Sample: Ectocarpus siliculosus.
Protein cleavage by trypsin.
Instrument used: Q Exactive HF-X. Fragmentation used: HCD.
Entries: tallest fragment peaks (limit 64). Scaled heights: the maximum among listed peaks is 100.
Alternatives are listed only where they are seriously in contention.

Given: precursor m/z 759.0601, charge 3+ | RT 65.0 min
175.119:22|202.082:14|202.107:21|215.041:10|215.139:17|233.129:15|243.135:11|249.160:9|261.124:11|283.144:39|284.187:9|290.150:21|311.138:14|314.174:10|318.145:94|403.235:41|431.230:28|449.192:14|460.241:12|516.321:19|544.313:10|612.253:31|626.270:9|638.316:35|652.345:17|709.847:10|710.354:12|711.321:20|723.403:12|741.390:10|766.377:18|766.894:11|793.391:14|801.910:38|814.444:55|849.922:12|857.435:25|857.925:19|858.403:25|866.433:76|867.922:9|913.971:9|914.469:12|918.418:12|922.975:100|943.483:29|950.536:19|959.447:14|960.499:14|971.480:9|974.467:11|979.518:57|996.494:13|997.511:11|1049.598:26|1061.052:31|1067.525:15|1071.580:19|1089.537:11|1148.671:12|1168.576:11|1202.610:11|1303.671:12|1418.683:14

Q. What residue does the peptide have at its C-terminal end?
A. Lysine, K.

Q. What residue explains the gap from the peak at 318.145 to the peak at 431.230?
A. It works out to 113.085, which fits leucine or isoleucine (L/I) (residue mass 113.084).

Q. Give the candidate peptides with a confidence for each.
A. {"GPYLLEALDTMKEPTRPTDK": 0.99}

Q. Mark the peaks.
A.
mz,ion
460.241,y4
814.444,y7 +PTR
943.483,y8 +E
1071.580,y9 +K
1202.610,y10 +M
1303.671,y11 +T
652.345,y11²⁺
1418.683,y12 +D
709.847,y12²⁺
801.910,y14²⁺ +AL
866.433,y15²⁺ +E
922.975,y16²⁺ +L
979.518,y17²⁺ +L
1061.052,y18²⁺ +Y
318.145,b3 +GPY
431.230,b4 +L
544.313,b5 +L
793.391,y14-NH3²⁺
857.435,y15-H2O²⁺
857.925,y15-NH3²⁺
913.971,y16-H2O²⁺
914.469,y16-NH3²⁺
290.150,a3
403.235,a4
516.321,a5
215.139,int. LE-CO
233.129,int. PY-CO
243.135,int. LE
261.124,int. PY
314.174,int. LEA
710.354,y12²⁺+i